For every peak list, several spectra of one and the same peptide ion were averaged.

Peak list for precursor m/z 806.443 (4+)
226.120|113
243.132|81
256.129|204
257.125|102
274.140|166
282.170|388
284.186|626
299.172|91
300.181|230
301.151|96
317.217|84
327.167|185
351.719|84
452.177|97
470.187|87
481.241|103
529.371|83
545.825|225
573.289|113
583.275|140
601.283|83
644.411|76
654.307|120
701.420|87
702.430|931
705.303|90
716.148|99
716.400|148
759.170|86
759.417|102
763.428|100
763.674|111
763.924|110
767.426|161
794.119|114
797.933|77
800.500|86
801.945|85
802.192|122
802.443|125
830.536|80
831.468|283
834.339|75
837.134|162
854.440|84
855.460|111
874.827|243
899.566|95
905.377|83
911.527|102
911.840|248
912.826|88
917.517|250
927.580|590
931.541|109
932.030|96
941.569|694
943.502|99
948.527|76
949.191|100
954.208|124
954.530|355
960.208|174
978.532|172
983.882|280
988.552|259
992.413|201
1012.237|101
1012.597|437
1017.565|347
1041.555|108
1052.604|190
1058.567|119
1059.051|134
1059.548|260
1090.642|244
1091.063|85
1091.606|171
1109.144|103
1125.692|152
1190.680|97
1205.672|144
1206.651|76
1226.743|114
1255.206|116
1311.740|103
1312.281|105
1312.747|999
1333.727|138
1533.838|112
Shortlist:
* TATAQQLEYLKNSIKSIQDYPKPGILFR - 0.99
Elemental formula: C147H236N38O43
Monoisotopic mass: 3221.7448 Da
Matched intensity: 45%
Identified fragments: 702.430 -> y6+ | 351.719 -> y6++ | 830.536 -> y7+ | 927.580 -> y8+ | 1090.642 -> y9+ | 545.825 -> y9++ | 1205.672 -> y10+ | 1333.727 -> y11+ | 1533.838 -> y13+ | 767.426 -> y13++ | 831.468 -> y14++ | 931.541 -> y16++ | 988.552 -> y17++ | 1052.604 -> y18++ | 1109.144 -> y19++ | 1190.680 -> y20++ | 794.119 -> y20+++ | 1255.206 -> y21++ | 837.134 -> y21+++ | 1311.740 -> y22++ | 874.827 -> y22+++ | 917.517 -> y23+++ | 960.208 -> y24+++ | 983.882 -> y25+++ | 1017.565 -> y26+++ | 763.428 -> y26++++ | 274.140 -> b3+ | 256.129 -> b3-H2O+ | 327.167 -> b4-H2O+ | 801.945 -> precursor-H2O++++ | 802.192 -> precursor-NH3++++ | 243.132 -> LE internal | 257.125 -> QQ internal | 301.151 -> TAQ internal | 763.674 -> y26++++ 13C | 763.924 -> y26++++ 13C2 | 802.443 -> precursor-NH3++++ 13C | 932.030 -> y16++ 13C

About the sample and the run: The sample derives from Escherichia coli. Peptide fragmentation: HCD.